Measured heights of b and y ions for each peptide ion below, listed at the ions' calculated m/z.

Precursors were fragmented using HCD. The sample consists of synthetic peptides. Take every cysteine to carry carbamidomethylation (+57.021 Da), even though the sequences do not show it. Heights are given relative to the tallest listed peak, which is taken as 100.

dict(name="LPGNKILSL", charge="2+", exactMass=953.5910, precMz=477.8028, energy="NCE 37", mz=[132.102, 211.144, 219.134, 255.655, 312.197, 332.218, 382.208, 412.255, 421.261, 445.302, 510.303, 573.397, 623.388, 687.440, 736.472, 744.461, 823.504, 841.514], intensity=[56, 10, 100, 7, 10, 6, 9, 8, 59, 3, 82, 7, 65, 7, 6, 28, 4, 15], annotation=["y1", "b2", "y2", "b5^2+", "b6^2+", "y3", "b4", "b8^2+", "y8^2+", "y4", "b5", "y5", "b6", "y6", "b7", "y7", "b8", "y8"])

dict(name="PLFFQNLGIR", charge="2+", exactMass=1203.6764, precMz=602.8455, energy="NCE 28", mz=[175.119, 211.144, 288.203, 345.224, 358.213, 424.243, 458.309, 497.777, 505.281, 554.319, 572.352, 633.340, 700.410, 747.382, 847.478, 860.466, 994.547, 1107.631], intensity=[12, 83, 3, 14, 28, 3, 6, 6, 5, 4, 19, 4, 31, 2, 58, 2, 100, 26], annotation=["y1", "b2", "y2", "y3", "b3", "y7^2+", "y4", "y8^2+", "b4", "y9^2+", "y5", "b5", "y6", "b6", "y7", "b7", "y8", "y9"])

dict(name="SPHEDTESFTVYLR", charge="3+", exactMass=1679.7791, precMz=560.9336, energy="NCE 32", mz=[175.119, 185.092, 275.671, 288.203, 322.151, 326.195, 334.138, 398.659, 399.729, 442.175, 451.194, 451.266, 550.335, 566.221, 651.382, 667.268, 796.311, 798.451, 883.343, 885.483, 1030.411, 1131.459], intensity=[19, 3, 2, 13, 6, 2, 1, 3, 1, 4, 5, 92, 73, 8, 100, 11, 15, 18, 21, 17, 5, 2], annotation=["y1", "b2", "y4^2+", "y2", "b3", "y5^2+", "b6^2+", "b7^2+", "y6^2+", "b8^2+", "b4", "y3", "y4", "b5", "y5", "b6", "b7", "y6", "b8", "y7", "b9", "b10"])

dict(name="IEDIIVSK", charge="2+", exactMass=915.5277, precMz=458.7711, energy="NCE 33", mz=[147.113, 234.145, 243.134, 333.213, 358.161, 446.297, 471.245, 559.381, 674.408, 803.451], intensity=[97, 78, 49, 89, 83, 78, 45, 70, 93, 100], annotation=["y1", "y2", "b2", "y3", "b3", "y4", "b4", "y5", "y6", "y7"])

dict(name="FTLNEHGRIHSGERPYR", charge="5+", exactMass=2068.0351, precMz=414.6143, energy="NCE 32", mz=[175.119, 249.123, 296.172, 389.204, 432.720, 435.235, 443.237, 488.924, 501.249, 531.938, 557.791, 569.952, 607.647, 664.353, 732.882], intensity=[6, 2, 3, 1, 4, 4, 15, 28, 3, 19, 3, 100, 16, 1, 1], annotation=["y1", "b2", "y4^2+", "y6^2+", "y7^2+", "y3", "y11^3+", "y12^3+", "y8^2+", "y13^3+", "y9^2+", "y14^3+", "y15^3+", "y11^2+", "y12^2+"])

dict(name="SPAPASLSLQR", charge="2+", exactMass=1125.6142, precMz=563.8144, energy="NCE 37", mz=[175.119, 185.092, 256.129, 303.178, 353.182, 416.262, 436.253, 471.772, 503.294, 616.378, 703.410, 774.447, 871.500, 942.537], intensity=[10, 60, 28, 3, 2, 4, 24, 1, 16, 10, 41, 35, 100, 31], annotation=["y1", "b2", "b3", "y2", "b4", "y3", "y8^2+", "y9^2+", "y4", "y5", "y6", "y7", "y8", "y9"])

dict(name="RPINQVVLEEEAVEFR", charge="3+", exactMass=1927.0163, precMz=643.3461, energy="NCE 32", mz=[175.119, 241.148, 254.161, 275.653, 305.177, 322.187, 354.711, 367.245, 404.245, 451.230, 460.787, 481.288, 525.309, 550.298, 589.830, 609.347, 621.336, 654.351, 689.870, 708.415, 750.378, 807.484, 879.421, 920.568, 1008.463, 1049.610, 1121.547, 1178.653, 1220.616, 1307.695, 1378.733], intensity=[18, 6, 7, 1, 36, 56, 39, 8, 28, 45, 16, 14, 16, 51, 8, 97, 71, 4, 1, 93, 55, 100, 64, 37, 55, 19, 54, 7, 17, 2, 2], annotation=["y1", "b4^2+", "b2", "y4^2+", "b5^2+", "y2", "b6^2+", "b3", "b7^2+", "y3", "b8^2+", "b4", "b9^2+", "y4", "b10^2+", "b5", "y5", "b11^2+", "b12^2+", "b6", "y6", "b7", "y7", "b8", "y8", "b9", "y9", "b10", "y10", "b11", "b12"])

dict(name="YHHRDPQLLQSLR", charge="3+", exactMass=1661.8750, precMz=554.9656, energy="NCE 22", mz=[301.130, 355.162, 467.718, 477.790, 524.260, 580.802, 613.354, 681.884, 709.316], intensity=[35, 18, 6, 18, 12, 6, 6, 100, 12], annotation=["b2", "b5^2+", "b7^2+", "y8^2+", "b8^2+", "b9^2+", "y10^2+", "y11^2+", "b5"])

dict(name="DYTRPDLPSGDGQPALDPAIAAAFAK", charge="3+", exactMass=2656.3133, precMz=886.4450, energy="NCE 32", mz=[147.113, 218.150, 279.098, 365.218, 380.145, 430.255, 436.255, 479.735, 507.293, 536.246, 578.330, 609.275, 628.356, 633.299, 637.786, 691.414, 701.815, 748.326, 762.451, 778.409, 785.860, 859.504, 861.410, 958.463, 974.531, 1045.495, 1087.615, 1102.516, 1158.652, 1217.543, 1255.704, 1274.565, 1402.623, 1798.824], intensity=[4, 4, 5, 10, 2, 13, 11, 4, 10, 22, 20, 2, 31, 4, 7, 10, 5, 60, 7, 1, 3, 100, 77, 2, 39, 15, 27, 10, 12, 20, 66, 14, 62, 2], annotation=["y1", "y2", "b2", "y3", "b3", "y9^2+", "y4", "b8^2+", "y5", "b4", "y6", "b11^2+", "y13^2+", "b5", "b12^2+", "y7", "b13^2+", "b6", "y8", "y16^2+", "b15^2+", "y9", "b7", "b8", "y10", "b9", "y11", "b10", "y12", "b11", "y13", "b12", "b13", "b17"])

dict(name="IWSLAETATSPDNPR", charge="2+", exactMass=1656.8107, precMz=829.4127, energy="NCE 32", mz=[175.119, 272.172, 300.171, 386.215, 387.203, 500.287, 571.324, 598.294, 685.326, 700.366, 786.374, 801.414, 857.411, 958.459, 1087.501, 1158.539, 1271.623, 1272.611, 1358.655], intensity=[14, 86, 80, 71, 58, 4, 9, 73, 59, 5, 100, 5, 83, 97, 99, 100, 27, 19, 87], annotation=["y1", "y2", "b2", "y3", "b3", "b4", "b5", "y5", "y6", "b6", "y7", "b7", "y8", "y9", "y10", "y11", "y12", "b12", "y13"])

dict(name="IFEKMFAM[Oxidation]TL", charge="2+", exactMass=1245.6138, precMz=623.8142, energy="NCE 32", mz=[132.102, 233.150, 261.160, 380.185, 390.202, 434.225, 507.743, 518.297, 558.267, 598.291, 649.338, 857.426, 867.443, 986.469, 1014.479, 1115.526, 1133.537], intensity=[73, 64, 100, 24, 21, 12, 19, 10, 23, 10, 38, 33, 76, 89, 33, 36, 73], annotation=["y1", "y2", "b2", "y3", "b3", "b7^2+", "b8^2+", "b4", "b9^2+", "y5", "b5", "y7", "b7", "y8", "b8", "b9", "y9"])

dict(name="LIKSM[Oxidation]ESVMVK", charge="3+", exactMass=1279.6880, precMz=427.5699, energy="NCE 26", mz=[147.113, 227.175, 246.181, 377.222, 463.720, 476.290, 527.767, 563.322, 584.309, 692.365, 926.432], intensity=[21, 8, 8, 8, 2, 6, 100, 7, 92, 2, 20], annotation=["y1", "b2", "y2", "y3", "y8^2+", "y4", "y9^2+", "y5", "y10^2+", "y6", "y8"])

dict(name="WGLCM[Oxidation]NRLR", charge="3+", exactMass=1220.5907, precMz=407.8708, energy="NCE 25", mz=[175.119, 244.108, 353.195, 433.210, 489.752, 518.263], intensity=[3, 2, 1, 11, 14, 100], annotation=["y1", "b2", "y5^2+", "y6^2+", "y7^2+", "y8^2+"])